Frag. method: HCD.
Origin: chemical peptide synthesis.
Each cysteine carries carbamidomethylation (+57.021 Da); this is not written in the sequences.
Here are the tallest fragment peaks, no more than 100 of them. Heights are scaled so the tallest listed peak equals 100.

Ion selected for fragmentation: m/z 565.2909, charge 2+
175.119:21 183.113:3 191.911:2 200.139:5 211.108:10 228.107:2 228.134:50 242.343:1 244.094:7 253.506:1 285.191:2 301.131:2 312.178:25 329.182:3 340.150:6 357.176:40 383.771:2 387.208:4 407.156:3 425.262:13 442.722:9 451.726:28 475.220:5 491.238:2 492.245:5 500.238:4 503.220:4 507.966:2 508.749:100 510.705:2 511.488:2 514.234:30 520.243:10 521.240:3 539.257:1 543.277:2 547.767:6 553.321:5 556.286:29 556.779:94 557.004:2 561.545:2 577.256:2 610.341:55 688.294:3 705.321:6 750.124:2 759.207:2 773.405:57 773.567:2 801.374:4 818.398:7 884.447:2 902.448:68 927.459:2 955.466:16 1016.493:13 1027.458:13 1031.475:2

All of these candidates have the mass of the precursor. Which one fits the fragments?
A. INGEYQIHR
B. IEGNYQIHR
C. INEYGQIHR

C

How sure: 0.99
Assigned peaks:
mz,ion
508.75,y(8)(2+)
556.78,prec-17(2+)
902.45,y(7)
773.41,y(6)
610.34,y(5)
228.13,b(2)
357.18,b(3)
556.29,prec-18(2+)
451.73,y(7)(2+)
312.18,y(2)
175.12,y(1)
955.47,b(8)
1016.49,y(8)
425.26,y(3)
520.24,b(4)
211.11,b(2)-17
442.72,y(7)-18(2+)
818.40,b(7)
244.09,NE internal
705.32,b(6)
340.15,b(3)-17
492.25,a(4)
200.14,a(2)
553.32,y(4)
387.21,y(6)(2+)
500.24,y(8)-17(2+)
801.37,b(7)-17
329.18,a(3)
407.16,NEY internal
688.29,b(6)-17
577.26,b(5)